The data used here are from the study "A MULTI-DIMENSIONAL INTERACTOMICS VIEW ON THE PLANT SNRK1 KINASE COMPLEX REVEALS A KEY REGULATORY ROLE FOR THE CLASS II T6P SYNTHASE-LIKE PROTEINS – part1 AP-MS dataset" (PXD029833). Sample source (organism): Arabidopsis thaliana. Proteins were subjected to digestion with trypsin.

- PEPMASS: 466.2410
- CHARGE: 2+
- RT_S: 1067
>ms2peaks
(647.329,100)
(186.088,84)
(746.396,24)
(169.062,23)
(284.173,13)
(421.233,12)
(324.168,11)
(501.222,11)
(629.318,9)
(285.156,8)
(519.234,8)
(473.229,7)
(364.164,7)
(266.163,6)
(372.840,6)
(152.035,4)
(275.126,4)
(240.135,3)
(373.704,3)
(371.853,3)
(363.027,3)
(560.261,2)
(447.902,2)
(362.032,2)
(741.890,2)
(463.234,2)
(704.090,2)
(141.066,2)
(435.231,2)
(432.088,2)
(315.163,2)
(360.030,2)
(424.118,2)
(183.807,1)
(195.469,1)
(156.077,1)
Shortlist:
1) GQVPEHHK, probability 95%
Molecular formula: C40H62N14O12
Theoretical neutral mass: 930.4672 Da
Error: +0.3 ppm
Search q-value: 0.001
Measured neutral mass: 930.467 Da
Stretches of unproven order: G1-Q2, P4-E5, H7-K8
What each peak is: 284.173 [y2] | 421.233 [y3] | 647.329 [y5] | 324.168 [y5++] | 746.396 [y6] | 373.704 [y6++] | 186.088 [b2] | 285.156 [b3] | 266.163 [y2-H2O] | 629.318 [y5-H2O] | 315.163 [y5-H2O++] | 169.062 [b2-NH3] | 275.126 [int HH] | 364.164 [int PEH] | 463.234 [int VPEH] | 501.222 [int PEHH]